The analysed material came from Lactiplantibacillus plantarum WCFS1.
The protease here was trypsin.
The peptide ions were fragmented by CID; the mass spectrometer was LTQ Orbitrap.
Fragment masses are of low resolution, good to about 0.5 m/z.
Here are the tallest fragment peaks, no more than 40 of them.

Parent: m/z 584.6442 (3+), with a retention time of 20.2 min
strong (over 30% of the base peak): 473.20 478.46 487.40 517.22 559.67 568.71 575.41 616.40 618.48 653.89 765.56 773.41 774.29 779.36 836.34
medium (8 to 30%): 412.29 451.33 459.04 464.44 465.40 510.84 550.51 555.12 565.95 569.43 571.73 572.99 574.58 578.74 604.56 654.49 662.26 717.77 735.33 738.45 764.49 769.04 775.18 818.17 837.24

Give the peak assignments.
517.22 y5
616.40 y6
779.36 y7
459.04 y8^2
738.45 y14^2
735.33 b7
836.34 b8
487.40 b9^2
568.71 b10^2
618.48 b11^2
653.89 b12^2
717.77 b13^2
774.29 b14^2
578.74 parent-H2O^3
837.24 b8 13C

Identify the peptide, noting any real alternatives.
YLSRSGATHYVAKLEG
Confidence in the match: confident